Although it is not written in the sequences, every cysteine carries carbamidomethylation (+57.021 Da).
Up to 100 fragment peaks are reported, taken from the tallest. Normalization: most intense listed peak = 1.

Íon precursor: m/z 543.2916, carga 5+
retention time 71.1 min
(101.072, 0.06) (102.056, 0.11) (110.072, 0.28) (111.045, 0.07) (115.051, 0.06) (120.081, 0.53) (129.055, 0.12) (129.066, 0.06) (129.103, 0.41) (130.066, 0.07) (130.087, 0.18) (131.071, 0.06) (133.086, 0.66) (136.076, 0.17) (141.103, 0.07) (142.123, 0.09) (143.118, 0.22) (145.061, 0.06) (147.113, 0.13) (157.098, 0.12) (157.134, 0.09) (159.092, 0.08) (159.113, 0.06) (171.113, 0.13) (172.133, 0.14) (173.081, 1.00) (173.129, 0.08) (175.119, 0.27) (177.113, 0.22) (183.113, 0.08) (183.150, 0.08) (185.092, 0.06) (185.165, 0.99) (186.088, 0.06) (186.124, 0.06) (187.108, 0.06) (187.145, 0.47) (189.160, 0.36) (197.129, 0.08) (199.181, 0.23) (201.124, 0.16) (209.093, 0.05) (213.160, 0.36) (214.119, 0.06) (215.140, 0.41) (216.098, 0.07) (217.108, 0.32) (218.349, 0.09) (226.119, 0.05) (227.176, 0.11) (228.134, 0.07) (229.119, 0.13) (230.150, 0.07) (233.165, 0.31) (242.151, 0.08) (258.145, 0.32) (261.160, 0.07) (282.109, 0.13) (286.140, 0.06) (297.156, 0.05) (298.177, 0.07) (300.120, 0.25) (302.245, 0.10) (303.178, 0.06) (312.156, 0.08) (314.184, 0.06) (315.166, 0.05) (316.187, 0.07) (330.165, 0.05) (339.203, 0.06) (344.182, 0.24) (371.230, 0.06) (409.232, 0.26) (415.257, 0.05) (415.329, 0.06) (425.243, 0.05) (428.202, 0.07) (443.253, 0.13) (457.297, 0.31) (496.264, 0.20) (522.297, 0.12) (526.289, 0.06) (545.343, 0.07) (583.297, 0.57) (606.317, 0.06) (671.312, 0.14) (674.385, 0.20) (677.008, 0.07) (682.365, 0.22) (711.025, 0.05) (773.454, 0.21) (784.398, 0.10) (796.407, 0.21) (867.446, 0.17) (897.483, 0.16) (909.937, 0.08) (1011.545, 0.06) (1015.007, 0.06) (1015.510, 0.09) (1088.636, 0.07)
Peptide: IVSGIITPIHEQWEK[GG]ANVSSPHR, probability 90%
Chemical formula: C120H190N36O36
Theoretical neutral mass: 2711.4143 Da
Matched intensity: 28%
Protein: Proteasome inhibitor PI31 subunit (PSMF1, Q92530)
Protein positions: 134-156
Neutral mass: 2711.422 Da
Order not shown by the fragments: I1-V2, S3-T7, P8-I9, H10-K15, P21-H22
Ions assigned: 101.07 [imm. Q], 102.06 [imm. E], 110.07 [imm. H], 159.09 [imm. W], 175.12 [y1], 185.17 [a2], 213.16 [b2], 258.15 [int. SGI], 339.20 [b4-H2O], 371.23 [int. SGII], 409.23 [y3], 496.26 [y4], 583.30 [y5], 677.01 [y16+++], 682.37 [y6], 796.41 [y7], 867.45 [y8], 909.94 [y14++], 1015.01 [y16++], 1015.51 [y16++ isotope]

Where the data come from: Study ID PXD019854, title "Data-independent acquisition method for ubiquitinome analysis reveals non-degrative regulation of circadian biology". Taxonomy: Homo sapiens. Lysis in SDC buffer, reduction/alkylation, trypsin/LysC digestion; basic reversed-phase fractionation into 96 fractions concatenated into pools; K-ε-GG antibody diGly enrichment; nanoLC (50 cm C18) on Q Exactive HF-X, DDA Top12 HCD for library. Experimental condition: strain: U2OS; material: cells; treatment: MG132 (proteasome inhibitor); dose: 10 µM; time: 4 h; medium: DMEM with 10% fetal bovine serum; extract: diGly (K-ε-GG) antibody enrichment; fraction: pool P1. The digestion used trypsin. Tandem mass spectra were obtained by HCD.